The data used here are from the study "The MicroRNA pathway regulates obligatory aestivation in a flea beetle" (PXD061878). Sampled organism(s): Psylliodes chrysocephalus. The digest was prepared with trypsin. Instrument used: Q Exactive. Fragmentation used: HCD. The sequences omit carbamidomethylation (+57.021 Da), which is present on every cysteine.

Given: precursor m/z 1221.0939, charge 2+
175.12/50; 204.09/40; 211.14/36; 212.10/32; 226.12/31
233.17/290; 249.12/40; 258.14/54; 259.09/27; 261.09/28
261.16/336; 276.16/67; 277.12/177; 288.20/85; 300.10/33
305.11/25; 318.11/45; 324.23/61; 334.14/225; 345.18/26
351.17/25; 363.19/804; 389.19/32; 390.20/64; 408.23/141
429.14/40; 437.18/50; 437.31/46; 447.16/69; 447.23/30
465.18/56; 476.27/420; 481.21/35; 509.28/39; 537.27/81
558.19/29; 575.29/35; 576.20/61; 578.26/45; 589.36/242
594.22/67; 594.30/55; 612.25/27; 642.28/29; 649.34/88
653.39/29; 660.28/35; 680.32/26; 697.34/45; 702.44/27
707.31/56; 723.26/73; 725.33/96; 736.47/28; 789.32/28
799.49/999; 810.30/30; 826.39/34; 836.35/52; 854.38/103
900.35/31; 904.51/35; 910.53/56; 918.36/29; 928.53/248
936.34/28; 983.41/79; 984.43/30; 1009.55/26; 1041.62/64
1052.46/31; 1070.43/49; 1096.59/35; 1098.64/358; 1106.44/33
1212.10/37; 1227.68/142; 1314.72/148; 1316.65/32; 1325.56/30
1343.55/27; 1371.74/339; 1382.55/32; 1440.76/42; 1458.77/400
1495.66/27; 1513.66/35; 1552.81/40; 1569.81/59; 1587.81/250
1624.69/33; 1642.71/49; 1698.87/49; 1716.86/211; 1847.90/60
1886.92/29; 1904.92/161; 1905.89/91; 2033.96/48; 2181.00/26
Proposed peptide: FIFEGMEESGSEGLEPLLISEK 0.99
Modifications: none
Formula: C109H169N23O38S
Calculated monoisotopic mass: 2440.1720 Da
Explained intensity: 80%
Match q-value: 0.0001
Protein: Peptidase M20 dimerisation domain-containing protein (PSYICH_LOCUS504, A0A9P0CKF8)
Position in protein: 163-184
Neutral mass: 2440.173 Da
Residues the ladder does not order: F1-I2, E21-K22
Assignments: 799.49 y7, 363.19 y3, 476.27 y4, 1458.77 y14, 1098.64 y10, 1371.74 y13, 261.16 b2, 233.17 a2, 1587.81 y15, 928.53 y8, 589.36 y5, 334.14 int FEG, 1716.86 y16, 277.12 int FE, 1904.92 y18, 1314.72 y12, 1227.68 y11, 408.23 b3, 854.38 b7, 725.33 b6, 537.27 b4, 983.41 b8, 276.16 y2, 390.20 int IFE, 1041.62 y9, 324.23 int PLL, 1847.90 y17, 1569.81 y15-18, 910.53 y8-18, 465.18 int FEGM, 594.30 b5, 258.14 y2-18, 2033.96 y19, 437.31 int PLLI, 697.34 a6, 318.11 int EGM, 1440.76 y14-18, 249.12 int FE-28, 509.28 a4, 211.14 int PL, 1513.66 b14, 1624.69 b15-18, 300.10 int EGM-18, 1382.55 b13-18, 447.23 int IFEG, 653.39 int PLLISE, 1886.92 y18-18, 261.09 int ME, 259.09 int EE, 1495.66 b14-18, 1343.55 b12, 702.44 y6, 345.18 y3-18